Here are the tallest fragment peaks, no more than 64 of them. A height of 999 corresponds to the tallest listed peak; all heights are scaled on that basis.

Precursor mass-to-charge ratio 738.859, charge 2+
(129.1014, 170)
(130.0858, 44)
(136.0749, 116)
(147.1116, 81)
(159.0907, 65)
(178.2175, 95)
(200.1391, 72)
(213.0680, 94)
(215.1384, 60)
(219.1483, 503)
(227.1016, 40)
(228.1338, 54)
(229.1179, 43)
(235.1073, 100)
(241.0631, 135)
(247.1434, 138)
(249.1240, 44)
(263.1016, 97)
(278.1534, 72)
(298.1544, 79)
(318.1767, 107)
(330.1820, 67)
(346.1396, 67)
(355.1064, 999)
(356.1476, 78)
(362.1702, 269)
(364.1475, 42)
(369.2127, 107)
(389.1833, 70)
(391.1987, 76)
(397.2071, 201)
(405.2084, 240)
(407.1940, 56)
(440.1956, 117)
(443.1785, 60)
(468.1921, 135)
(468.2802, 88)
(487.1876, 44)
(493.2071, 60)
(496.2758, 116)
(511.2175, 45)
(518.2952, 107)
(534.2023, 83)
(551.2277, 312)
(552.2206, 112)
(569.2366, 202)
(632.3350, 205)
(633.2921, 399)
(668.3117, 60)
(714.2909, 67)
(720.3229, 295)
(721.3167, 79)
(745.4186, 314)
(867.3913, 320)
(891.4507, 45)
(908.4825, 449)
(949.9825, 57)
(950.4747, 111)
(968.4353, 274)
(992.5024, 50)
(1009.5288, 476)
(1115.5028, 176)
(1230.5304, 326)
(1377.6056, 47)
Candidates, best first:
  C[+39.9949]PNLTYLNLSGNK (confidence 0.75)
  something unlisted (confidence 0.25)
Measured neutral mass: 1475.703 Da
Assignments: y1 at 147.1116, y3 at 318.1767, y4 at 405.2084, y5 at 518.2952, y6 at 632.3350, y7 at 745.4186, y8 at 908.4825, y9 at 1009.5288, b2 at 241.0631, b3 at 355.1064, b4 at 468.1921, b5 at 569.2366, y1-18 at 129.1014, y1-17 at 130.0858, y8-17 at 891.4507, y9-17 at 992.5024, b5-18 at 551.2277, b6-18 at 714.2909, a2 at 213.0680, a4 at 440.1956, int. NL-28 at 200.1391, int. LT at 215.1384, int. NL at 228.1338, int. YLN at 391.1987, immonium Y at 136.0749

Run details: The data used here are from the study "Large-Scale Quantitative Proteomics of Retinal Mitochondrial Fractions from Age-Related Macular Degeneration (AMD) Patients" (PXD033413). organism=Homo sapiens. For digestion, trypsin was used. Analysis was carried out on Orbitrap Fusion Lumos.